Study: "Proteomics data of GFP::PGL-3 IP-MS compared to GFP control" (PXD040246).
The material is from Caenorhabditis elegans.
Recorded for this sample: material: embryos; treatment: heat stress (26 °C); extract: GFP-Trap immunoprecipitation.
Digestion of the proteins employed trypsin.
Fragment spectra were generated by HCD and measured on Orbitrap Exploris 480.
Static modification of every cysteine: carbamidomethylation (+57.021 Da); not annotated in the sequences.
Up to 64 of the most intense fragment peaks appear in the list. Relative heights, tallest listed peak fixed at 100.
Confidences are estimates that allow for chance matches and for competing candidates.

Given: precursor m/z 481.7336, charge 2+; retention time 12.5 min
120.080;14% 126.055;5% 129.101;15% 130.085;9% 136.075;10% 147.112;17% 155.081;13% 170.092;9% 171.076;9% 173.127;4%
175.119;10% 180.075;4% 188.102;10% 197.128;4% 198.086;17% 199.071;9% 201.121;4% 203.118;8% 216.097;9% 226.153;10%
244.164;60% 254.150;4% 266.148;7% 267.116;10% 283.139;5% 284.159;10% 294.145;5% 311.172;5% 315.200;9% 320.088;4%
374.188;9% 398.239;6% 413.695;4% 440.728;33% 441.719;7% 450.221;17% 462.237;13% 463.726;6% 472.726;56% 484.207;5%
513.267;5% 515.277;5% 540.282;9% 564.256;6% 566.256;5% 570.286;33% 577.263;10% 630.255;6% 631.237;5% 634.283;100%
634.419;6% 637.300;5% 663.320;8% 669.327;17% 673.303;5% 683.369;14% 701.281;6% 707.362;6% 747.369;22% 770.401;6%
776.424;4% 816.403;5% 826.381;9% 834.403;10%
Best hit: QSIGDM[+15.9949]APK (almost certain)
Elemental formula: C39H67N11O15S
Cleavages seen: 8 of 8
From protein: DNA-directed RNA polymerases I, II, and III subunit RPABC1 (rpb-5, Q9N5K2)
Species: Caenorhabditis elegans
Precursor neutral mass: 961.453 Da
Ions assigned:
y1-H2O	129.101
y1-NH3	130.085
y1	147.112
internal SI-CO	173.127
a2	188.102
b2-H2O	198.086
b2-NH3	199.071
internal SI	201.121
b2	216.097
y2-H2O	226.153
y2	244.164
b3-H2O	311.172
y3	315.200
internal GDM[+15.9949]	320.088
y7++	374.188
y4-CH4SO	398.239
y4	462.237
precursor-H2O++	472.726
b5-NH3	484.207
y5-CH4SO	513.267
y6-CH4SO	570.286
y5	577.263
b6-H2O	630.255
b6-NH3	631.237
y6	634.283
y7-CH4SO	683.369
b7-H2O	701.281
y7	747.369
y8-CH4SO	770.401
y8	834.403